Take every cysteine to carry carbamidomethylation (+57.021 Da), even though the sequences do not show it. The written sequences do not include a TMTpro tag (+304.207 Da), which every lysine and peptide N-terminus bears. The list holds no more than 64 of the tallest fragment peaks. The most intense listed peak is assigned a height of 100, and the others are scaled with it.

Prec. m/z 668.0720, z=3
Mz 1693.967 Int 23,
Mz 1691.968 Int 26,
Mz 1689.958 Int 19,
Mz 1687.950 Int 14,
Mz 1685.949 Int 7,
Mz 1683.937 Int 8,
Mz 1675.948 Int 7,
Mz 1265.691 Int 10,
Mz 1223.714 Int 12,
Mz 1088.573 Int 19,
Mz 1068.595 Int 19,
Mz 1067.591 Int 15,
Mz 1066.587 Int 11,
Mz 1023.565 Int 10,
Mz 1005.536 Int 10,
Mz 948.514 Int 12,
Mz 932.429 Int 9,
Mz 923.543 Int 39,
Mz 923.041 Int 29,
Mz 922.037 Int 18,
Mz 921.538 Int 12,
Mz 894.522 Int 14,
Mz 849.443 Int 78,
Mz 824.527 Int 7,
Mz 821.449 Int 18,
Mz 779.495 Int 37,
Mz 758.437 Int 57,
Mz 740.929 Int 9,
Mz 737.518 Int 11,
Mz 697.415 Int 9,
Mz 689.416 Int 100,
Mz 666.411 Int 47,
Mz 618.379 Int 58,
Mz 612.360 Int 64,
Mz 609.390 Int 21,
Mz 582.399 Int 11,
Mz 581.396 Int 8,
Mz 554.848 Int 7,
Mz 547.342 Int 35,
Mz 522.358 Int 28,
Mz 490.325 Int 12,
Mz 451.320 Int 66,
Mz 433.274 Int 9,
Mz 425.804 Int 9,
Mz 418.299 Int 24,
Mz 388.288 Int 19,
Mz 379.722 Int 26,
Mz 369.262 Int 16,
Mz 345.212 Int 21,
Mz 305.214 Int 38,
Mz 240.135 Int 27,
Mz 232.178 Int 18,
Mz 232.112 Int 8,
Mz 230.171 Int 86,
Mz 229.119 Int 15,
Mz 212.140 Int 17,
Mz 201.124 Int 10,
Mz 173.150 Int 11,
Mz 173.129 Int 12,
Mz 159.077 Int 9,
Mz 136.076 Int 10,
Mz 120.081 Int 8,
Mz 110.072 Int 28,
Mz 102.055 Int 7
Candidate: KLEEDLGSAK 99%
Chemical formula: C70[13C]21H155N15[15N]6O27
Cleavages seen: 9 of 9
Observed mass: 2001.194 Da
Peak labels: 451.320 y1 +K, 522.358 y2 +A, 609.390 y3 +S, 666.411 y4 +G, 779.495 y5 +L, 894.522 y6 +D, 1023.565 y7 +E, 1265.691 y9 +LE, 737.518 b1 +K, 369.262 b1(2+), 425.804 b2(2+) +L, 490.325 b3(2+) +E, 554.848 b4(2+) +E, 1223.714 b5 +D, 612.360 b5(2+), 697.415 b7(2+) +LG, 740.929 b8(2+) +S, 102.055 Imm-E, 305.214 intact tag

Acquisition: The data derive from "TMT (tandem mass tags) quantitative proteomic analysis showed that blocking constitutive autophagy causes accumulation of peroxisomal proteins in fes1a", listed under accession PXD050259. Sample: Arabidopsis thaliana. Conditions of this sample: material: seedlings; medium: MS solid medium. Digestion enzyme: trypsin. The fragmentation method was HCD, and the measurements were made on Q Exactive HF.